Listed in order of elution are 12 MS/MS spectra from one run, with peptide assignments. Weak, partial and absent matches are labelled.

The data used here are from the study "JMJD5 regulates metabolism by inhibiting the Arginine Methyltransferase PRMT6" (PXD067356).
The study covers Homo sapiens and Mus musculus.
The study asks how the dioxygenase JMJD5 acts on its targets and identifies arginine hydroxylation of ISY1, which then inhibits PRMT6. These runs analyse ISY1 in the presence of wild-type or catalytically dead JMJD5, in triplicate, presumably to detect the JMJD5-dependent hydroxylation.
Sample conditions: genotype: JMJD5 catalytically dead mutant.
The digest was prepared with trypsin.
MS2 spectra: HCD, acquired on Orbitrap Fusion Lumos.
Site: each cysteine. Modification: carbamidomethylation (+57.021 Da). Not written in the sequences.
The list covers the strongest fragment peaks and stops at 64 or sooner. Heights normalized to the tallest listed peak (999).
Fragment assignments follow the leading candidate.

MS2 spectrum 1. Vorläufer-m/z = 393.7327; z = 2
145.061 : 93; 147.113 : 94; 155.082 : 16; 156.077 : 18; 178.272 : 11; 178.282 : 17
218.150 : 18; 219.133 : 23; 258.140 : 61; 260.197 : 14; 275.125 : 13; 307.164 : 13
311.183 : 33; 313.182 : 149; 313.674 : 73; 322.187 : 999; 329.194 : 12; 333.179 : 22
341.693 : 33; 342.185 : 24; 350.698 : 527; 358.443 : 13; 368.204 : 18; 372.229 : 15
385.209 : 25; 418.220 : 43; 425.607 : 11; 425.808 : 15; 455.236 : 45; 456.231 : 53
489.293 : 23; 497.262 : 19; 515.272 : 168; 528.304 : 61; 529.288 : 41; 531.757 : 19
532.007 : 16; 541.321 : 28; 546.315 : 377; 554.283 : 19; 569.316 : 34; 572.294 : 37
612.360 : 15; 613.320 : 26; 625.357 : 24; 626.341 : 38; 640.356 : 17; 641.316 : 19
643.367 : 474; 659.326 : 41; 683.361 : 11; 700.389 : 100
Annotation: no assignments
Best match: unassigned

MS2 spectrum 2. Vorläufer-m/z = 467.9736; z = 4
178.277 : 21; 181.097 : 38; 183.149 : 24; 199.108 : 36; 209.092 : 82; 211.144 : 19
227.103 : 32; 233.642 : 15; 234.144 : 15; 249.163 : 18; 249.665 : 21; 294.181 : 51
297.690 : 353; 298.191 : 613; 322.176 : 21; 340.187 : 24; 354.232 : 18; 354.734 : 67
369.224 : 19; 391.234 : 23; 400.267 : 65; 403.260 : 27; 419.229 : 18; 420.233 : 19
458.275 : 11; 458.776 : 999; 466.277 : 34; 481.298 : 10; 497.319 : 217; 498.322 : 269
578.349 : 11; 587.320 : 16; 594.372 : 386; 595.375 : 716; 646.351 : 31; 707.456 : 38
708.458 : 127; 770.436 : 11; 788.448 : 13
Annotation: no assignments
Best match: no reliable match

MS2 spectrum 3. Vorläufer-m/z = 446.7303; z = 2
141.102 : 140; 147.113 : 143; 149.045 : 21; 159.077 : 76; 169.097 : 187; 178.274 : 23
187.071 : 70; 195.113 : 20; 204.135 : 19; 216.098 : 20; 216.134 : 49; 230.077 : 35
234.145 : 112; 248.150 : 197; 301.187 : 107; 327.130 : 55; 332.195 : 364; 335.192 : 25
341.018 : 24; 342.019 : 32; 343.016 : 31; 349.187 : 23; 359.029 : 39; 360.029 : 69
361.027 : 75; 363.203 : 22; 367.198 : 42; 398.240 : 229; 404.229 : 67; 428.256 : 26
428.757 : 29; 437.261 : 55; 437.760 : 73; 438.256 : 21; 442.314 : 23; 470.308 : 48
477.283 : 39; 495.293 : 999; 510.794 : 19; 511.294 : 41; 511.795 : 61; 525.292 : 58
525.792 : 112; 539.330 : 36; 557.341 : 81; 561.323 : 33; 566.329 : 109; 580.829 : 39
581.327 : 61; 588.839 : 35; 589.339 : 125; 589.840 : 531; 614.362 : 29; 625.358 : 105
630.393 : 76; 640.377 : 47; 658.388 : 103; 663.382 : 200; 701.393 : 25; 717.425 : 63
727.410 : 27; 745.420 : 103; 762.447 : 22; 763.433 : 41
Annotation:
* 147.113 = y1
* 204.135 = y2
* 301.187 = y3
* 398.240 = y4
* 495.293 = y5
* 248.150 = y5++
* 566.329 = y6
* 663.382 = y7
* 332.195 = y7++
* 230.077 = b2
* 327.130 = b3
* 141.102 = internal-PA-CO
* 169.097 = internal-PA
* 195.113 = internal-PP
* 349.187 = internal-PPPG
* 363.203 = internal-PAPP
Best match: (carb)-GEPAPPPGK
Confidence: 0.85

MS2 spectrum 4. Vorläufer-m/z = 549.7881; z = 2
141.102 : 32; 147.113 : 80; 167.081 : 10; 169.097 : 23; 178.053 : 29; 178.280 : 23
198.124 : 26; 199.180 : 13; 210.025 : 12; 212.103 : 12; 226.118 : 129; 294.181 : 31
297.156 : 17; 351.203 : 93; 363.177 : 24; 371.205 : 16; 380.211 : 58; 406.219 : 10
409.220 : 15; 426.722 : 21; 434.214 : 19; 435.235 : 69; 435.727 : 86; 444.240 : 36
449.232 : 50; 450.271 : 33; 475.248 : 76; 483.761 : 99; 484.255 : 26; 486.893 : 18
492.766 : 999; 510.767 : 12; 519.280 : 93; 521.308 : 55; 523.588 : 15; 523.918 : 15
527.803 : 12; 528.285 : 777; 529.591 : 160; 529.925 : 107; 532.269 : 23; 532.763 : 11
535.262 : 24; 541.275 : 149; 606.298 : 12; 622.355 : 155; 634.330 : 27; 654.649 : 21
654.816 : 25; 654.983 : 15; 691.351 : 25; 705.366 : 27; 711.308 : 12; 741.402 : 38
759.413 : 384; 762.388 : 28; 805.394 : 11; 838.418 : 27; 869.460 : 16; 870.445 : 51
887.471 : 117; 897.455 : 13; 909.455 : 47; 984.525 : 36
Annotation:
* 147.113 = y1
* 294.181 = y2
* 351.203 = y3
* 450.271 = y4
* 521.308 = y5
* 622.355 = y6
* 759.413 = y7
* 380.211 = y7++
* 887.471 = y8
* 444.240 = y8++
* 984.525 = y9
* 492.766 = y9++
* 212.103 = b2
* 805.394 = b8
* 741.402 = y7-H2O
* 371.205 = y7-H2O++
* 869.460 = y8-H2O
* 870.445 = y8-NH3
* 435.235 = y8-H2O++
* 435.727 = y8-NH3++
* 483.761 = y9-H2O++
* 484.255 = y9-NH3++
* 541.275 = prec-NH3++
* 198.124 = internal-PQ-CO
* 226.118 = internal-PQ
* 363.177 = internal-PQH
* 409.220 = internal-HTAV
* 535.262 = internal-PQHTA
* 634.330 = internal-PQHTAV
Best match: (carb)-APQHTAVGFK
Confidence: 0.85

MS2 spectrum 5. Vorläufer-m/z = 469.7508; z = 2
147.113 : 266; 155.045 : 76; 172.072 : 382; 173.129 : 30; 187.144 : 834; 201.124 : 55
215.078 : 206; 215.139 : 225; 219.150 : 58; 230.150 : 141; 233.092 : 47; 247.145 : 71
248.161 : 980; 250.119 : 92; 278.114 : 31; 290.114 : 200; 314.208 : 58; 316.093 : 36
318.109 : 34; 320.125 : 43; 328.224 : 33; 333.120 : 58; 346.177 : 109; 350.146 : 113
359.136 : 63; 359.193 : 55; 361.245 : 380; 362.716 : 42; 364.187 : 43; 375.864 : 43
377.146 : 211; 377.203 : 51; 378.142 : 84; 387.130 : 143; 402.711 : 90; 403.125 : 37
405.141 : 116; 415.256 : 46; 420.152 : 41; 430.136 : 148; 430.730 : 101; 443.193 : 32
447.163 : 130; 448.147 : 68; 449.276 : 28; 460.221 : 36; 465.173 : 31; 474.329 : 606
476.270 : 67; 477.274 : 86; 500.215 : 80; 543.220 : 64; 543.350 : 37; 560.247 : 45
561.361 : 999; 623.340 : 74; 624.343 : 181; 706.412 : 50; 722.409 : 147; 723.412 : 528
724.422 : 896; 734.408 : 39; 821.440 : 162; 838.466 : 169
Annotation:
* 147.113 = y1
* 248.161 = y2
* 361.245 = y3
* 474.329 = y4
* 561.361 = y5
* 724.422 = y6
* 362.716 = y6++
* 838.466 = y7
* 215.078 = b2
* 378.142 = b3
* 465.173 = b4
* 230.150 = y2-H2O
* 543.350 = y5-H2O
* 706.412 = y6-H2O
* 821.440 = y7-NH3
* 447.163 = b4-H2O
* 448.147 = b4-NH3
* 560.247 = b5-H2O
* 350.146 = a3
* 173.129 = internal-SL-CO
* 187.144 = internal-IT-CO
* 201.124 = internal-SL
* 215.139 = internal-IT
* 250.119 = internal-NY-CO
* 278.114 = internal-NY
* 314.208 = internal-SLI
* 328.224 = internal-LIT
* 346.177 = internal-YSL-H2O
* 364.187 = internal-YSL
* 415.256 = internal-SLIT
* 477.274 = internal-YSLI
Best match: (carb)-GNYSLITK
Confidence: 0.90

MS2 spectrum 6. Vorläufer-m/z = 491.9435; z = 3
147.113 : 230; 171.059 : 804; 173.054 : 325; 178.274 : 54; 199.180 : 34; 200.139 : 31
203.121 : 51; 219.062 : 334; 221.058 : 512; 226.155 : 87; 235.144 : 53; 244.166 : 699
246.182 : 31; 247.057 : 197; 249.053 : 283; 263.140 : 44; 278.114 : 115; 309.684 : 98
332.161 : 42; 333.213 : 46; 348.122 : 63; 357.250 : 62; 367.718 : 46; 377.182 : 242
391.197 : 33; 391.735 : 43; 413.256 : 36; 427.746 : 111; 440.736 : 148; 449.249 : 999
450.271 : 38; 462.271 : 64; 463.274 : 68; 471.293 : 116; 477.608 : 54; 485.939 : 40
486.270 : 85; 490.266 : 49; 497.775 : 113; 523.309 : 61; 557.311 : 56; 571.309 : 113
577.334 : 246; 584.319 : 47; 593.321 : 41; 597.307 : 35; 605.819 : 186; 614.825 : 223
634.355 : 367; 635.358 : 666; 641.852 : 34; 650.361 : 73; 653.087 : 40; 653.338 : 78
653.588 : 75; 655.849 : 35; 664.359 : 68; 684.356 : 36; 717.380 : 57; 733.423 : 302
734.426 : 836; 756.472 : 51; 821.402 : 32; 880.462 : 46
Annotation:
* 147.113 = y1
* 246.182 = y2
* 333.213 = y3
* 577.334 = y5
* 821.402 = y7
* 391.735 = b6++
* 449.249 = b7++
* 497.775 = b8++
* 571.309 = b9++
* 614.825 = b10++
* 664.359 = b11++
* 462.271 = y4-H2O
* 523.309 = b4-NH3
* 880.462 = b7-NH3
* 440.736 = b7-NH3++
* 605.819 = b10-H2O++
* 655.849 = b11-NH3++
* 485.939 = prec-H2O+++
* 486.270 = prec-NH3+++
* 332.161 = internal-PFS
Best match: (carb)-RRIAIEDPFSVK
Confidence: 0.30

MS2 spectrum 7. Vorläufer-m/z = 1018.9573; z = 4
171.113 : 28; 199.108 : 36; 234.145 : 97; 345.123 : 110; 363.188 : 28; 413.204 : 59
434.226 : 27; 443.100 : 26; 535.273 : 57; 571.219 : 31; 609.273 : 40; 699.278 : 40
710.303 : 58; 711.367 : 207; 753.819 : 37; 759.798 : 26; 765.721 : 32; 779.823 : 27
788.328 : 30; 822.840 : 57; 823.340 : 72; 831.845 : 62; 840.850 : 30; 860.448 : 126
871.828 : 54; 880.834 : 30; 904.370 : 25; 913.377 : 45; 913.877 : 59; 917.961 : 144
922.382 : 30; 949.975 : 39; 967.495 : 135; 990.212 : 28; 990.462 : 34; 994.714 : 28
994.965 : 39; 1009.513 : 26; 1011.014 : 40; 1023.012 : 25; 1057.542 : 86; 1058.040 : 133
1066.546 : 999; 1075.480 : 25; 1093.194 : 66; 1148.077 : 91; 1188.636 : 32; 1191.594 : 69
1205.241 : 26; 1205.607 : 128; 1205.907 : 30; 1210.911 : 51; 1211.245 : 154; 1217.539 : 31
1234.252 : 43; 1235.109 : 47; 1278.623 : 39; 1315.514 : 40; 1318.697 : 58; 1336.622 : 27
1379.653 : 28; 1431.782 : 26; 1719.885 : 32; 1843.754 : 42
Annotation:
* 234.145 = y2
* 363.188 = y3
* 434.226 = y4
* 535.273 = y5
* 1205.607 = y11
* 1318.697 = y12
* 1431.782 = y13
* 1719.885 = y16
* 860.448 = y16++
* 917.961 = y17++
* 967.495 = y18++
* 1066.546 = y20++
* 711.367 = y20+++
* 1148.077 = y21++
* 765.721 = y21+++
* 1191.594 = y22++
* 1235.109 = y23++
* 1278.623 = y24++
* 1379.653 = y26++
* 1210.911 = y33+++
* 443.100 = b4
* 1315.514 = b11
* 1009.513 = y19-NH3++
* 1057.542 = y20-H2O++
* 1058.040 = y20-NH3++
* 345.123 = b4-H3PO4
* 571.219 = b6-H3PO4
* 699.278 = b7-H3PO4
* 1217.539 = b11-H3PO4
* 609.273 = b11-H3PO4++
* 710.303 = b13-H3PO4++
* 753.819 = b14-H3PO4++
* 840.850 = b16-H3PO4++
* 880.834 = b16-H2O++
* 1843.754 = b17-H3PO4
* 922.382 = b17-H3PO4++
* 171.113 = internal-LG
* 199.108 = internal-PT
* 413.204 = internal-PTVD
* 1211.245 = y33+++ M+1
Best match: SGMS(ph)PEQSRFQSDSSSYPTVDSNSLLGQSRLETAESK
Confidence: 0.85
Other possibilities: S(ph)GMSPEQSRFQSDSSSYPTVDSNSLLGQSRLETAESK [0.10]
These differ only in where the modification sits.

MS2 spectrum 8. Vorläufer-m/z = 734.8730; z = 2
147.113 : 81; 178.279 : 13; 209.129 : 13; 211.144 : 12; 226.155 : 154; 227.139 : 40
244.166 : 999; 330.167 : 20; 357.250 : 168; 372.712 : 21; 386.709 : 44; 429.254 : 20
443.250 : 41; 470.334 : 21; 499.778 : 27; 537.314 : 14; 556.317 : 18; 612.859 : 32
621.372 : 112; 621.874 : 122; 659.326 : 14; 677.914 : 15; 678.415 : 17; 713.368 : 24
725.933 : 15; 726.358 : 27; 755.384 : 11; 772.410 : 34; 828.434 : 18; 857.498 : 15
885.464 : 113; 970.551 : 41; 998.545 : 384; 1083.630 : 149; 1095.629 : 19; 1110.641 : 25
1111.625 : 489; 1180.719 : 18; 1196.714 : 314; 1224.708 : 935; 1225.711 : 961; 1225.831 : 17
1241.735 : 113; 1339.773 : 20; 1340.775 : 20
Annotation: no assignments
Best match: unassigned

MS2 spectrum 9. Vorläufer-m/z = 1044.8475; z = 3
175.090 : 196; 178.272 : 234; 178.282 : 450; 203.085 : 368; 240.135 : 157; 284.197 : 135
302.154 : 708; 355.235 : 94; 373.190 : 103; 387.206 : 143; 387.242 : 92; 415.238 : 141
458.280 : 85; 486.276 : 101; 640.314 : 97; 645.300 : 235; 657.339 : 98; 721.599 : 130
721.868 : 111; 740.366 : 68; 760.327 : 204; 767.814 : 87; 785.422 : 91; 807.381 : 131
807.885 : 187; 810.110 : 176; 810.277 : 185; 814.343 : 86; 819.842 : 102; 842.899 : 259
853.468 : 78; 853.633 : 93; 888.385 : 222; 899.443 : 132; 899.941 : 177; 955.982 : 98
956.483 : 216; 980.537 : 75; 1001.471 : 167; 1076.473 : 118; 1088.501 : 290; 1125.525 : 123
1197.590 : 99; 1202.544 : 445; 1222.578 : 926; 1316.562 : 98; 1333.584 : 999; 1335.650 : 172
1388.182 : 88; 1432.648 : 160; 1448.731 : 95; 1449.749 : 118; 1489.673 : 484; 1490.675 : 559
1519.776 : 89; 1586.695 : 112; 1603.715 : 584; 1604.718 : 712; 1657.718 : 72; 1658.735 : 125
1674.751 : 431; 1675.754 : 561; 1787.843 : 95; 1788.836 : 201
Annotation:
* 740.366 = y6
* 1125.525 = y11
* 1222.578 = y12
* 1335.650 = y13
* 1448.731 = y14
* 1519.776 = y15
* 807.381 = b14++
* 842.899 = b15++
* 899.443 = b16++
* 955.982 = b17++
* 240.135 = b2-H2O
* 807.885 = b14++ M+1
* 899.941 = b16++ M+1
* 956.483 = b17++ M+1
Best match: (carb)-TLTSQDDKPLNYGHALLPGEGAAMAEYVK
Confidence: 0.35

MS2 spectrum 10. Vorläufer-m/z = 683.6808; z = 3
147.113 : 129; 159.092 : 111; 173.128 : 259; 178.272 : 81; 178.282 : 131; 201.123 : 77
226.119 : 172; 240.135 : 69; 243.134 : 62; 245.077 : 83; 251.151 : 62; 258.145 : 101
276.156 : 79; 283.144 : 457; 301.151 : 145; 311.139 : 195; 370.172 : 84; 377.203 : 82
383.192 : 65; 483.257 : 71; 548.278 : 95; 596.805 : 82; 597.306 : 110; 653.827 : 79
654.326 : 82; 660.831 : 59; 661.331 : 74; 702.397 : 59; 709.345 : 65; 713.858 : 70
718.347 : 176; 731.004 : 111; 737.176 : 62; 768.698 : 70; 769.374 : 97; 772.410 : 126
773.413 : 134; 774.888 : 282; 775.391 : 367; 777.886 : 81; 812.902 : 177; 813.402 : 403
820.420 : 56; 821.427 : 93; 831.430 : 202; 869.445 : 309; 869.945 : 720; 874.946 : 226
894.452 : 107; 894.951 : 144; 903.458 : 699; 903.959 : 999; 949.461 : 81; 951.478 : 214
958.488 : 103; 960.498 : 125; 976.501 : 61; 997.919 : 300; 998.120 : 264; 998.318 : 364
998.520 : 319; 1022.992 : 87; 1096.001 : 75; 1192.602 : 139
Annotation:
* 147.113 = y1
* 772.410 = y6
* 958.488 = y7
* 548.278 = y8++
* 1192.602 = y9
* 596.805 = y9++
* 653.827 = y10++
* 718.347 = y11++
* 774.888 = y12++
* 831.430 = y13++
* 874.946 = y14++
* 903.458 = y15++
* 301.151 = b3
* 709.345 = y11-H2O++
* 894.452 = y15-H2O++
* 894.951 = y15-NH3++
* 951.478 = y16-NH3++
* 226.119 = b2-H2O
* 370.172 = b4-H2O
* 483.257 = b5-H2O
* 240.135 = internal-IGS-H2O
* 258.145 = internal-IGS
* 159.092 = immonium W
* 597.306 = y9++ M+1
* 654.326 = y10++ M+1
* 775.391 = y12++ M+1
* 903.959 = y15++ M+1
Best match: (carb)-SIGSLLENPHWGPWERK
Confidence: 0.85

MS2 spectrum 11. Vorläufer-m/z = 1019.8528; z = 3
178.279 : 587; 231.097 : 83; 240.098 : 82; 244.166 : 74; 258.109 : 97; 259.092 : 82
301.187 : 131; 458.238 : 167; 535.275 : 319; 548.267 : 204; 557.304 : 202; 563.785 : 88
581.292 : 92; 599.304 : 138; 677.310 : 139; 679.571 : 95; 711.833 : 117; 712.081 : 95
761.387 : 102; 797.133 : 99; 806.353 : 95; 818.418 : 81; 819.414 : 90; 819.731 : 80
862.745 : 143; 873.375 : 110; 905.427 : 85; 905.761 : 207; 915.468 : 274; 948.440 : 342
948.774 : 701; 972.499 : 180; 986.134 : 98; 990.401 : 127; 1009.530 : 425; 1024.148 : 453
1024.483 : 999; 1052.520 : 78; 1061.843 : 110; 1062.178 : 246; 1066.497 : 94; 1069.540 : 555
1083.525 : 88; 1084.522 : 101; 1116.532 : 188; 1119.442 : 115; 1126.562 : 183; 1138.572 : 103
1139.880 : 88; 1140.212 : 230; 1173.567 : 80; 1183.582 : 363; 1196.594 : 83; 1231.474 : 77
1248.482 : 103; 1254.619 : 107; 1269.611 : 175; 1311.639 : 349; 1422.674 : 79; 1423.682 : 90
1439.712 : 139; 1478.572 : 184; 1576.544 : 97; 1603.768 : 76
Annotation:
* 1009.530 = y10
* 1138.572 = y11
* 1269.611 = y12
* 1439.712 = y14
Best match: SPFAGSGILAATNSTELGIMEPSSPNPSPVK picked at isotope +1
Confidence: 0.60

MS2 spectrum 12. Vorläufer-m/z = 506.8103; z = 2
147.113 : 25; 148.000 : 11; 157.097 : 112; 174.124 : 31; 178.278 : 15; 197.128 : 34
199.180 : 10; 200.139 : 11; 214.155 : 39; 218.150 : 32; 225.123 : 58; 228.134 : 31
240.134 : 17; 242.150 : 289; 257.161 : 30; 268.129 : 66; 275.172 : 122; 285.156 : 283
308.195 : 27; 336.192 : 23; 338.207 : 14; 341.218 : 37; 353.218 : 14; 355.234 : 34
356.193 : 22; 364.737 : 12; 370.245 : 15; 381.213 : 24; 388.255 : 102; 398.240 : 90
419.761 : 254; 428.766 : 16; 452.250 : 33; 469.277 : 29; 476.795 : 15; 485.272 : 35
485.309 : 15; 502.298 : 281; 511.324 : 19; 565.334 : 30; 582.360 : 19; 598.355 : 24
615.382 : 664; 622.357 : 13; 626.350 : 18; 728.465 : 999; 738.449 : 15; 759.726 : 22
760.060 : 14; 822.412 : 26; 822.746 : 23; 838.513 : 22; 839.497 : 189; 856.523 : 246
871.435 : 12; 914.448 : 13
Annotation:
* 147.113 = y1
* 218.150 = y2
* 275.172 = y3
* 388.255 = y4
* 502.298 = y5
* 615.382 = y6
* 308.195 = y6++
* 728.465 = y7
* 364.737 = y7++
* 856.523 = y8
* 428.766 = y8++
* 157.097 = b1
* 285.156 = b2
* 398.240 = b3
* 511.324 = b4
* 738.449 = b6
* 200.139 = y2-H2O
* 485.272 = y5-NH3
* 598.355 = y6-NH3
* 839.497 = y8-NH3
* 268.129 = b2-NH3
* 381.213 = b3-NH3
* 257.161 = a2
* 370.245 = a3
* 214.155 = internal-QI-CO
* 228.134 = internal-LN
* 242.150 = internal-QI
* 341.218 = internal-ILN
* 355.234 = internal-QIL
* 356.193 = internal-NLGA
* 469.277 = internal-QILN
Best match: (carb)-LQILNLGAK
Confidence: 0.80